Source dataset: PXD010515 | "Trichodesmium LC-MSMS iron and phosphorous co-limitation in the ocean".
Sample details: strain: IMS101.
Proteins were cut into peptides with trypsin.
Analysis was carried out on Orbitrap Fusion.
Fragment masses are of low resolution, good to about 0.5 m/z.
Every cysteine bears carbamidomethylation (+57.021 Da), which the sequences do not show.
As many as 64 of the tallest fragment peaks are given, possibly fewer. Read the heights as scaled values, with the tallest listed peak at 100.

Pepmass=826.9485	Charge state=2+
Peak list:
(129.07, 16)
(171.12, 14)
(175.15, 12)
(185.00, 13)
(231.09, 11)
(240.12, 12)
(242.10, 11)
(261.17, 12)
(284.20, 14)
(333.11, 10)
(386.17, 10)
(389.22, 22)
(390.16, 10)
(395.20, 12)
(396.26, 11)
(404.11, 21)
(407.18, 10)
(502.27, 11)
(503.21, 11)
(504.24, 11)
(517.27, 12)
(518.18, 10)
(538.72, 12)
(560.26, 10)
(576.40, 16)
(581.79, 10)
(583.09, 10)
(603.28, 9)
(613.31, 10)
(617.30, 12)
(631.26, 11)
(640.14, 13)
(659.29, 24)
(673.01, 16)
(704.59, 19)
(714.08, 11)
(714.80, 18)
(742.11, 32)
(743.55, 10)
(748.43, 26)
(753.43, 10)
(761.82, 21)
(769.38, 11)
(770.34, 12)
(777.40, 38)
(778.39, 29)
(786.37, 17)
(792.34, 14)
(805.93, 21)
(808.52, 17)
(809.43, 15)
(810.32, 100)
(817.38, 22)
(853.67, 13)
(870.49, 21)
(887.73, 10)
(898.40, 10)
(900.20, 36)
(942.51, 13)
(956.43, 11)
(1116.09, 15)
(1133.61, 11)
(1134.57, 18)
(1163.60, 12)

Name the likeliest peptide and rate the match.
FGTTIDLKPYLQEK
Chance of being right: 99%

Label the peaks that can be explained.
404.11 y3
517.27 y4
777.40 y6
1133.61 y9
753.43 y13^2+
407.18 b4
748.43 b7
129.07 y1-H2O
386.17 y3-H2O
389.22 b4-H2O
502.27 b5-H2O
617.30 b6-H2O
956.43 b9-NH3

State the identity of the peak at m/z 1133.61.
m/z 1133.61 is assigned as y9, that is, the last 9 residues (DLKPYLQEK), charge 1+.

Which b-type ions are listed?
b4 and b7.

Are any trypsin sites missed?
Zero missed sites.

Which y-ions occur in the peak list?
y3, y4, y6, y9 and y13.